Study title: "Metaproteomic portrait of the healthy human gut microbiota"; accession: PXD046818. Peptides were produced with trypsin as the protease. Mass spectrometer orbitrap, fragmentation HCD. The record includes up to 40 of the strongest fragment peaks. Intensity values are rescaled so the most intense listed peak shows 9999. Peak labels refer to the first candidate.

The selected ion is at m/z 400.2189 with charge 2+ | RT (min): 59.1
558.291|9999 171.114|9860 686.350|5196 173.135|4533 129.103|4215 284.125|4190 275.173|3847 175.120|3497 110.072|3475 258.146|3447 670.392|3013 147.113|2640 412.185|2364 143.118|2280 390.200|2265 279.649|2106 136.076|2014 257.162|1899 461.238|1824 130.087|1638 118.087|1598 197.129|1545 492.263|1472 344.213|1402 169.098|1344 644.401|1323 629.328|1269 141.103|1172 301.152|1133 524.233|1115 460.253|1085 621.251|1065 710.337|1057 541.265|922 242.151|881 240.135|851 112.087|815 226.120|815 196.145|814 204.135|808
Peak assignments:
- y1 +K, 147.113
- y2 +Q, 275.173
- y3 +D, 390.200
- y4 +A, 461.238
- y5 +P, 558.291
- y5²⁺, 279.649
- y6 +A, 629.328
- y7 +G, 686.350
- b2 +IG, 171.114
- b3 +A, 242.151
- y1-H2O, 129.103
- y1-NH3, 130.087
- y2-H2O, 257.162
- y2-NH3, 258.146
- y5-NH3, 541.265
- a2, 143.118
- int. AP-CO, 141.103
- int. AP, 169.098
- int. GAP, 226.120
- int. APA, 240.135
- int. PAD, 284.125
- int. PADQ, 412.185
Possible sequences:
#1 IGAPADQK: near certain
Modifications: none
Molecular formula: C34H58N10O12
Monoisotopic mass: 798.4236 Da
Mass error: -0.4 ppm